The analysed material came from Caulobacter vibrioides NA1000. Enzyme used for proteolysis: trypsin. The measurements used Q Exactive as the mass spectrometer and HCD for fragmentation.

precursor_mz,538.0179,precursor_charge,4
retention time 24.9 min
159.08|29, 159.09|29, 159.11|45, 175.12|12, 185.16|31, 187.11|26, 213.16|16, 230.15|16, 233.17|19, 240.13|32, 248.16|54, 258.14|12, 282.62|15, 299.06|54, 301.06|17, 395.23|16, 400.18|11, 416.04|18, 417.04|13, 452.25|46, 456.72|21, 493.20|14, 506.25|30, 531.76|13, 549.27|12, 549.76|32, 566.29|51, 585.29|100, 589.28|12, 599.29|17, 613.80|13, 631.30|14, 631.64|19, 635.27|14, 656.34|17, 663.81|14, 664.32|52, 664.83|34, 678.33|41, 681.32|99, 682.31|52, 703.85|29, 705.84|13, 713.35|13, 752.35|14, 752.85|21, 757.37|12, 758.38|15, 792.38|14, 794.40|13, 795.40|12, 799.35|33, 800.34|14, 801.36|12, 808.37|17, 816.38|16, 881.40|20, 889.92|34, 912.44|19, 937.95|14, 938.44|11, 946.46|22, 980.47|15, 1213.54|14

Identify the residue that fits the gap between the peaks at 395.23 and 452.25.
The residue matching the gap of 57.02 is glycine (G), residue mass 57.02.

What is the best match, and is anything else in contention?
ASVLFQHRDDWIDNGFTK - 99%

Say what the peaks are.
m/z 585.29: b10^2+
m/z 681.32: y6
m/z 248.16: y2
m/z 566.29: y5
m/z 452.25: y4
m/z 159.11: internal SV-28
m/z 678.33: b11^2+
m/z 889.92: y14^2+
m/z 240.13: b3-18
m/z 185.16: internal VL-28
m/z 159.08: b2
m/z 159.09: imm. W
m/z 187.11: internal SV
m/z 946.46: y15^2+
m/z 752.85: y12^2+ isotope
m/z 881.40: y14-17^2+
m/z 230.15: a3
m/z 816.38: y13^2+
m/z 395.23: y3
m/z 213.16: internal VL
m/z 752.35: y12^2+
m/z 631.30: y15^3+
m/z 792.38: b13^2+
m/z 937.95: y15-17^2+
m/z 794.40: y7
m/z 258.14: b3
m/z 549.27: y5-17

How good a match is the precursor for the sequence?
From the calculated m/z, 538.0170, an error of +1.7 ppm follows.

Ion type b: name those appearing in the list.
b2, b3, b10, b11 and b13.

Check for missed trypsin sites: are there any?
Yes, 1; the enzyme did not cut after R8.